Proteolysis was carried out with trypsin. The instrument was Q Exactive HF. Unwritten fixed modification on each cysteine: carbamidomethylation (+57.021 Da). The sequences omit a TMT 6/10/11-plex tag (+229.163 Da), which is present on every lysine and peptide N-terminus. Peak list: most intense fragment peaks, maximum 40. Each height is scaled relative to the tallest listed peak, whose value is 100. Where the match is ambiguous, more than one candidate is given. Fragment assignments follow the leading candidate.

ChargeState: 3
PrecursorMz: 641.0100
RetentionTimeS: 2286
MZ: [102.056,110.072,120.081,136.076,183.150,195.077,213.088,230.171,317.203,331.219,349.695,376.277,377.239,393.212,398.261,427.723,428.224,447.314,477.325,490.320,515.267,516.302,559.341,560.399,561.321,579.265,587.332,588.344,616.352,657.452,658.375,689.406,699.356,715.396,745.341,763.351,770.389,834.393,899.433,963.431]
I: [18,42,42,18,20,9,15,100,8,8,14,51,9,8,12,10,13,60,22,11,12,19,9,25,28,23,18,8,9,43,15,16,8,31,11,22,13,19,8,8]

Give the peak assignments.
whole tag at 230.17, y2 at 447.31, y1 at 376.28, y4 at 657.45, y12^2 at 715.40, y3 at 560.40, b3 at 579.27, b5 at 763.35, b6 at 834.39, E immonium at 102.06, b6-CH4SO at 770.39, b3-CH4SO at 515.27, b5-H2O at 745.34, b7-CH4SO at 899.43, b5-CH4SO at 699.36, b7 at 963.43, a1 at 317.20

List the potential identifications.
DM[Oxidation]SPSAETEAPLAK [high]

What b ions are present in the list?
b3, b5, b6 and b7.